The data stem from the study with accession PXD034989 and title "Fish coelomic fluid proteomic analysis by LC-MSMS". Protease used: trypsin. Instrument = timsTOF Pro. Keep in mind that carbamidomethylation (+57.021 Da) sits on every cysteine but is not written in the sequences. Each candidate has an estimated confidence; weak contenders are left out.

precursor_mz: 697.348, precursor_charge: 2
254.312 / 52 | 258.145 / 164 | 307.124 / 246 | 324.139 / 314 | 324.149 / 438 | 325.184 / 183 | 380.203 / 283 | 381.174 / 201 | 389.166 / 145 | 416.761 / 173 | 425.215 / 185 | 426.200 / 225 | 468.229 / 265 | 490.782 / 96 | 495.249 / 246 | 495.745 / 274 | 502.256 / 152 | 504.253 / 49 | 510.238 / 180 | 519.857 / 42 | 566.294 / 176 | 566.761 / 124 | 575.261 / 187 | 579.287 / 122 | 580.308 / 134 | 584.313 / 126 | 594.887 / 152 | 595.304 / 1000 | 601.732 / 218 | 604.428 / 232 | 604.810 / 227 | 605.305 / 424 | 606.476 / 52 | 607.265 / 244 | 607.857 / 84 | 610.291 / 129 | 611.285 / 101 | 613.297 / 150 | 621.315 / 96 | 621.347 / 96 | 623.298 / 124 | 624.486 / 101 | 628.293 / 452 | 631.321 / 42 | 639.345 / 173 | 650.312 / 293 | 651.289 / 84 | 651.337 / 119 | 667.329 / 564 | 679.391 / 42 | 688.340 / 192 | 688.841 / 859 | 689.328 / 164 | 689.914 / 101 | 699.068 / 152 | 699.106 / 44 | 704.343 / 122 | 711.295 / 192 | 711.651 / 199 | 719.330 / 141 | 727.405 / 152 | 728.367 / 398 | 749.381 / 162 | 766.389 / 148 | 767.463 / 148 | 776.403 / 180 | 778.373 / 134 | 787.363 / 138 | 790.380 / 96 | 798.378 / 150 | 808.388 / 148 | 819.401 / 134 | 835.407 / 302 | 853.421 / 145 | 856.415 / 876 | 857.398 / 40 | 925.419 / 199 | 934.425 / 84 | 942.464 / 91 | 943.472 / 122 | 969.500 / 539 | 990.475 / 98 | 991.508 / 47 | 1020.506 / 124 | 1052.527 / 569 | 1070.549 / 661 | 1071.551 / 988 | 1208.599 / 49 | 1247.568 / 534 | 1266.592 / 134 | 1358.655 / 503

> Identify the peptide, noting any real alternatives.
* WHTLEVSHQEK [0.99]

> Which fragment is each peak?
y10-H2O++ 595.30
y7 856.42
precursor-NH3++ 688.84
y9 1070.55
y9-H2O 1052.53
b5 667.33
y8 969.50
b10 1247.57
y5 628.29
b2 324.15
b7-H2O 835.41
b8++ 495.75
precursor-H2O++ 688.34
y2-H2O 258.15
b6 766.39
b7 853.42
y5-H2O 610.29
y5-NH3 611.29
b8 990.48

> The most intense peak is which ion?
The annotation at m/z 595.304 is y10-H2O++, which stands for the last 10 residues (HTLEVSHQEK), charge 2+ after loss of water.

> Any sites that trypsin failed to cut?
Missed cleavages: none.

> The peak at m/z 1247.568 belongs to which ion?
m/z 1247.568: b10, the first 10 residues (WHTLEVSHQE), charge 1+.